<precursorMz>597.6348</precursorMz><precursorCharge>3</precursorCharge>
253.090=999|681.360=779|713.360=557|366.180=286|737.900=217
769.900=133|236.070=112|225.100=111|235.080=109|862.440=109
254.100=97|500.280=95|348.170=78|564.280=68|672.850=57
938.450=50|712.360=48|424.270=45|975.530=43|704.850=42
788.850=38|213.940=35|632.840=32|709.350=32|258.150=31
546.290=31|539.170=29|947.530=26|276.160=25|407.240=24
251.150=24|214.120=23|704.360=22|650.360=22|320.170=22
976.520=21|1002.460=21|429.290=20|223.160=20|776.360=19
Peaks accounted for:
- 564.280: y4
- 776.360: y6 +PD
- 1002.460: y8 +PE
- 713.360: y12++
- 769.900: y13++ +L
- 253.090: b2 +DH
- 366.180: b3 +L
- 500.280: y4-CH4SO
- 712.360: y6-CH4SO
- 938.450: y8-CH4SO
- 681.360: y12-CH4SO++
- 704.360: y12-H2O++
- 704.850: y12-NH3++
- 737.900: y13-CH4SO++
- 235.080: b2-H2O
- 348.170: b3-H2O
- 225.100: a2
- 251.150: int HL
- 650.360: int PGLRPE
Interpretation: DHLPGLRPEPDIM[Oxidation]ER (0.90)
Chemical formula: C76H123N23O25S; Monoisotopic mass: 1789.8781 Da; Share of listed intensity explained: 81%; Backbone bonds with an ion: 5 of 14; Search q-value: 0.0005; Source protein: Pipecolic acid and sarcosine oxidase (Pipox, F7EUG0); Residues whose order the peaks leave open: D1-H2, P4-R7, P8-E9, P10-D11, I12-R15

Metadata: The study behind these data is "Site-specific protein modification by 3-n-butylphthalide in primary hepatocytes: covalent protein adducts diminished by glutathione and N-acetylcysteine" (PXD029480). The analysed material came from Rattus norvegicus. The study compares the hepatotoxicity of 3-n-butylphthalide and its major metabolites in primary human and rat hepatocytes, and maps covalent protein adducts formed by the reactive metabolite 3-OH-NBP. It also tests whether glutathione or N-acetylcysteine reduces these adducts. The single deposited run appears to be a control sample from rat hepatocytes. Proteins were subjected to digestion with trypsin. Measurements were performed with Q Exactive HF-X as the instrument.